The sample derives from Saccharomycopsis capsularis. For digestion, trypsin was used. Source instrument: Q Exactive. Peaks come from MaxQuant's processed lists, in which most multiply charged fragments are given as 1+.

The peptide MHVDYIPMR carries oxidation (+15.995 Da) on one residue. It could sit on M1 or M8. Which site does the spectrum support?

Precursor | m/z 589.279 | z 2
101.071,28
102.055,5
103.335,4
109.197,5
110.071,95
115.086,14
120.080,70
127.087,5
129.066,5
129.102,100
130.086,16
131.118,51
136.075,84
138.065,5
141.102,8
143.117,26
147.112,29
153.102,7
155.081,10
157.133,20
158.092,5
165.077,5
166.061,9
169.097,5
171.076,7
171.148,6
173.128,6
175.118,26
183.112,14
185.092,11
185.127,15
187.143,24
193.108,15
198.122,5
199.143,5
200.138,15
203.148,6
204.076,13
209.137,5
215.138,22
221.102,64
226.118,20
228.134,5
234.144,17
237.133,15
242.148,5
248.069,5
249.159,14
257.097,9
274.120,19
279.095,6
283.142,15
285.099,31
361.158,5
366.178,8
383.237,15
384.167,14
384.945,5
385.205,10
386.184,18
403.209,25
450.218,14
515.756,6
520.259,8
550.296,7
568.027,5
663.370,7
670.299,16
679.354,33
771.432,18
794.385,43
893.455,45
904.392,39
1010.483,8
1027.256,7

The modification lies on M1, hence M(ox)HVDYIPMR. The modification must be on M1, not on M8, to fit y5+ at 679.354, y6+ at 794.385 and y7+ at 893.455.

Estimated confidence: 99%
Peak identities: {"immonium H": 110.071, "immonium Y": 136.075, "y1-NH3+": 158.092, "y1+": 175.118, "b2-CH4SO+": 221.102, "b2+": 285.099, "b3+": 384.167, "y3-NH3+": 386.184, "y3+": 403.209, "y8++": 515.756, "y5+": 679.354, "y6+": 794.385, "y7+": 893.455}